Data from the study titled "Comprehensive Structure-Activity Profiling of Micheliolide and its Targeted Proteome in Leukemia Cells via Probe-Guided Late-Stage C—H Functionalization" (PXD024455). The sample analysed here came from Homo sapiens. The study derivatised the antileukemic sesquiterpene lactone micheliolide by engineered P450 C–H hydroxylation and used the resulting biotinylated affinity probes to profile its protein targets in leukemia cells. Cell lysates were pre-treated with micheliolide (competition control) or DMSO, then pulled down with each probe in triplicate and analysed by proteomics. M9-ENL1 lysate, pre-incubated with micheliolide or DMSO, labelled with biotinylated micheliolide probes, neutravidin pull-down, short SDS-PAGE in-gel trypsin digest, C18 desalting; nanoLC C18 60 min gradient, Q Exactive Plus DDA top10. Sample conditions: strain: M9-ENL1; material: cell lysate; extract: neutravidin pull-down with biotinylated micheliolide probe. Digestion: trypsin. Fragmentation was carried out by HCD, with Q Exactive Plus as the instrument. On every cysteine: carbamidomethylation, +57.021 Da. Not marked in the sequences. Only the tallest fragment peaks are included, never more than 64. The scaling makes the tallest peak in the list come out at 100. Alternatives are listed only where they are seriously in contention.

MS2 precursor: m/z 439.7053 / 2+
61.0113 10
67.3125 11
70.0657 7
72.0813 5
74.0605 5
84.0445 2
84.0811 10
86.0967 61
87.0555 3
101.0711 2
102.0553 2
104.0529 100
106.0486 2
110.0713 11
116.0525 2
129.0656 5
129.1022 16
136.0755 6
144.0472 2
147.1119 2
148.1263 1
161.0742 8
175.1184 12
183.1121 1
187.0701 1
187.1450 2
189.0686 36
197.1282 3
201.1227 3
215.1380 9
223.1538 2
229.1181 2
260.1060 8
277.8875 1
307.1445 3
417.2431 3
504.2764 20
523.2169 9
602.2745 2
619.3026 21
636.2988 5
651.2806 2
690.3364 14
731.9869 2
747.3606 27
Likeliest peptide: MGAN[Deamidated]SLER (prob. 0.99)
Molecular formula: C34H59N11O14S
Calculated mass: 877.3964 Da
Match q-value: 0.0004
From protein: Heterogeneous nuclear ribonucleoprotein M (HNRNPM, P52272)
Protein's organism: Homo sapiens
Explained peaks: 104.0529 is imm(M); 86.0967 is imm(L/I); 189.0686 is b2; 747.3606 is y7; 619.3026 is y5; 504.2764 is y4; 690.3364 is y6; 175.1184 is y1; 260.1060 is b3; 161.0742 is a2; 129.0656 is int. GA; 201.1227 is int. SL; 417.2431 is y3; 102.0553 is imm(E); 101.0711 is int. GA-CO; 84.0445 is imm(E-H2O); 602.2745 is y5-NH3; 187.0701 is int. AN[Deamidated]; 183.1121 is int. SL-H2O